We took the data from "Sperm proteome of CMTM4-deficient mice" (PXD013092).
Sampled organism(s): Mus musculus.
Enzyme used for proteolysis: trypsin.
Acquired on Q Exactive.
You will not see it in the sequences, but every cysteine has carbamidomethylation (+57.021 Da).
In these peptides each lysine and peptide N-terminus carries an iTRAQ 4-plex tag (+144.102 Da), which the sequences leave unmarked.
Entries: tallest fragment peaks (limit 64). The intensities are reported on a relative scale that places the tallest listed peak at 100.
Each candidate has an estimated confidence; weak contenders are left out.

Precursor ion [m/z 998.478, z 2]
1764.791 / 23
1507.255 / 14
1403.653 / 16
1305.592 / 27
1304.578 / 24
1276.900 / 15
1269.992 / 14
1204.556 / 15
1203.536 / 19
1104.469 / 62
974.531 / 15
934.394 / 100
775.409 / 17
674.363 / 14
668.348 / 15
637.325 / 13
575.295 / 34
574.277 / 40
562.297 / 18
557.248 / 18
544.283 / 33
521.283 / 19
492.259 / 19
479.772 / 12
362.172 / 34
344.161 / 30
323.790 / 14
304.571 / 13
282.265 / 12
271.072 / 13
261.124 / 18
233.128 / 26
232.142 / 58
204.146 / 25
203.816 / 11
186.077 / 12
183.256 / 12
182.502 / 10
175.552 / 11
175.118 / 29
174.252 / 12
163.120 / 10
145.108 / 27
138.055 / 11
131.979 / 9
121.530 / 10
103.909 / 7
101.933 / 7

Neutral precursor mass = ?
Using (m/z − 1.00728) × 2, the mass is 1994.941 Da.

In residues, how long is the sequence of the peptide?
Residue count: 17.

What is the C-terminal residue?
R = arginine.

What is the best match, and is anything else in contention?
SPYTVTVGQACNPAACR [99%]

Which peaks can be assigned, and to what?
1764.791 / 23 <unassigned>
1507.255 / 14 <unassigned>
1403.653 / 16 <y13>
1305.592 / 27 <y12 M+1>
1304.578 / 24 <y12>
1276.900 / 15 <unassigned>
1269.992 / 14 <unassigned>
1204.556 / 15 <unassigned>
1203.536 / 19 <y11>
1104.469 / 62 <y10>
974.531 / 15 <unassigned>
934.394 / 100 <unassigned>
775.409 / 17 <b6-H2O>
674.363 / 14 <b5-H2O>
668.348 / 15 <unassigned>
637.325 / 13 <unassigned>
575.295 / 34 <b4-H2O>
574.277 / 40 <y5>
562.297 / 18 <unassigned>
557.248 / 18 <y5-NH3>
544.283 / 33 <unassigned>
521.283 / 19 <unassigned>
492.259 / 19 <b3>
479.772 / 12 <unassigned>
362.172 / 34 <int. PYT>
344.161 / 30 <int. PYT-H2O>
323.790 / 14 <unassigned>
304.571 / 13 <unassigned>
282.265 / 12 <unassigned>
271.072 / 13 <unassigned>
261.124 / 18 <unassigned>
233.128 / 26 <unassigned>
232.142 / 58 <b1>
204.146 / 25 <a1>
203.816 / 11 <unassigned>
186.077 / 12 <unassigned>
183.256 / 12 <unassigned>
182.502 / 10 <unassigned>
175.552 / 11 <unassigned>
175.118 / 29 <y1>
174.252 / 12 <unassigned>
163.120 / 10 <unassigned>
145.108 / 27 <tag ion>
138.055 / 11 <unassigned>
131.979 / 9 <unassigned>
121.530 / 10 <unassigned>
103.909 / 7 <unassigned>
101.933 / 7 <unassigned>

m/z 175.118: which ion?
The ion at m/z 175.118 is y1, corresponding to the last residue (R), charge 1+.

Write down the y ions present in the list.
y1, y5, y10, y11, y12 and y13.

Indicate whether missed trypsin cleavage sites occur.
No site was missed.